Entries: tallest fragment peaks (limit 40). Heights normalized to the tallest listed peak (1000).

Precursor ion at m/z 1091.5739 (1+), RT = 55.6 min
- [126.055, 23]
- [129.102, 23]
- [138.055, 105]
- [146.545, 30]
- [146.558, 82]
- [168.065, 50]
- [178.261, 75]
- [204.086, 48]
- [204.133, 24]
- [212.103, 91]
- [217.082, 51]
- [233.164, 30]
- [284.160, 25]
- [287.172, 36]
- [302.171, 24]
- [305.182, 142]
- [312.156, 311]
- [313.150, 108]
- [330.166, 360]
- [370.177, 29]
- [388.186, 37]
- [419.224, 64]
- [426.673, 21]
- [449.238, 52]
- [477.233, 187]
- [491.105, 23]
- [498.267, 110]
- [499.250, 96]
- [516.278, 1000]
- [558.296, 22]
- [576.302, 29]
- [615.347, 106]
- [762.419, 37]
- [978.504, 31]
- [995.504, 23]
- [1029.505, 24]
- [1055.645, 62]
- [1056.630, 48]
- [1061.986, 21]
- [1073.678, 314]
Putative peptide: DTIFVPNTGK (very high, 99%)
Modified residues: none
Elemental formula: C49H78N12O16
Calculated monoisotopic mass: 1090.5659 Da
Error: +0.7 ppm
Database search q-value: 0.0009
Source protein: Non-selective voltage-gated ion channel VDAC3 (VDAC3, Q9Y277)
Protein positions: 100-109
Organism: Homo sapiens
Neutral mass: 1090.567 Da
Residues the ladder does not order: D1-T2, G9-K10
Explained peaks:
- [126.055, 23] [?]
- [129.102, 23] [y1-H2O]
- [138.055, 105] [?]
- [146.545, 30] [?]
- [146.558, 82] [?]
- [168.065, 50] [?]
- [178.261, 75] [?]
- [204.086, 48] [?]
- [204.133, 24] [y2]
- [212.103, 91] [internal PN]
- [217.082, 51] [b2]
- [233.164, 30] [?]
- [284.160, 25] [?]
- [287.172, 36] [y3-H2O]
- [302.171, 24] [a3]
- [305.182, 142] [y3]
- [312.156, 311] [?]
- [313.150, 108] [internal PNT]
- [330.166, 360] [b3]
- [370.177, 29] [?]
- [388.186, 37] [?]
- [419.224, 64] [y4]
- [426.673, 21] [?]
- [449.238, 52] [a4]
- [477.233, 187] [b4]
- [491.105, 23] [?]
- [498.267, 110] [y5-H2O]
- [499.250, 96] [y5-NH3]
- [516.278, 1000] [y5]
- [558.296, 22] [b5-H2O]
- [576.302, 29] [b5]
- [615.347, 106] [y6]
- [762.419, 37] [y7]
- [978.504, 31] [?]
- [995.504, 23] [?]
- [1029.505, 24] [?]
- [1055.645, 62] [?]
- [1056.630, 48] [?]
- [1061.986, 21] [?]
- [1073.678, 314] [?]

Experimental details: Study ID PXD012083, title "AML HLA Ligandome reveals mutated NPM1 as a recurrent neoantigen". Taxon: Homo sapiens. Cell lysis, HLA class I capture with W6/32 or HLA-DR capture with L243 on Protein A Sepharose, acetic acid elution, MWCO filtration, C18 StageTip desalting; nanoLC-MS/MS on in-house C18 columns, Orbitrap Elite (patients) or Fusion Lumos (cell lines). Sample details: clinical group: acute myeloid leukemia; extract: HLA-bound peptides (immunoprecipitation). Undigested sample; no protease applied. Fragmentation was carried out by HCD.